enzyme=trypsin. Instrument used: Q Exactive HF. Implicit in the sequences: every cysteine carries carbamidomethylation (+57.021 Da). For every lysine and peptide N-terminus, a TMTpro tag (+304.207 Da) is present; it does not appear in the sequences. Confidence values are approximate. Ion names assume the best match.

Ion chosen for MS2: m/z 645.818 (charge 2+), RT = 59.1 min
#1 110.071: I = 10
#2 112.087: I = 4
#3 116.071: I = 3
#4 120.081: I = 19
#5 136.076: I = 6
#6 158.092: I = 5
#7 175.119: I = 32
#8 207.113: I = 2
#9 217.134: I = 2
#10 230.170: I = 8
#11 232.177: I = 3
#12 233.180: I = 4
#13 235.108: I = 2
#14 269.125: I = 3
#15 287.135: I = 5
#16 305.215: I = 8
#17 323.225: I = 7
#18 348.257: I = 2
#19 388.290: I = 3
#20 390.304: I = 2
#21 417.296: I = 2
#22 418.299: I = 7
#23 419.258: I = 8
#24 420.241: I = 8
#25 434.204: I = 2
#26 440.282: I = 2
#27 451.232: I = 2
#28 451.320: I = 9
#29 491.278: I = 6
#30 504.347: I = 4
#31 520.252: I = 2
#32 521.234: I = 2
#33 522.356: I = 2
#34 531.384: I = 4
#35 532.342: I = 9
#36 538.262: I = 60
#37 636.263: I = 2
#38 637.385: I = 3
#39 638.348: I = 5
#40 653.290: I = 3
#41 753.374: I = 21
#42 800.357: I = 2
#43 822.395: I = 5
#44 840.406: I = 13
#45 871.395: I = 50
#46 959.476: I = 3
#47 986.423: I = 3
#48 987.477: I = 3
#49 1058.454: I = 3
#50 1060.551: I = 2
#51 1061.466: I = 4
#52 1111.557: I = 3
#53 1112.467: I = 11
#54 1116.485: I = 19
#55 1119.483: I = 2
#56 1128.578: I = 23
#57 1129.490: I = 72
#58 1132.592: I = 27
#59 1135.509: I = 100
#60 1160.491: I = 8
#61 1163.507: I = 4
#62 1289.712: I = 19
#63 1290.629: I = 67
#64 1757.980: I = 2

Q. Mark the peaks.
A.
prec	1290.629
y4	538.262
y7	871.395
y1	175.119
b4	753.374
imm. F	120.081
b5	840.406
b1	420.241
tag ion	305.215
b2	491.278
y1-NH3	158.092
y2-NH3	287.135
b5-H2O	822.395
b3	638.348
imm. R-NH3	112.087
y5	653.290
b6	987.477
a6	959.476
y6	800.357
y4-H2O	520.252
y4-NH3	521.234
y3-NH3	434.204
y5-NH3	636.263
y3	451.232

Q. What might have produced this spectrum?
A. DAFDSFER
Conf.: 0.99

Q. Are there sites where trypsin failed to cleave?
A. Missed sites: 0.

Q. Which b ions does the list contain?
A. b1, b2, b3, b4, b5 and b6.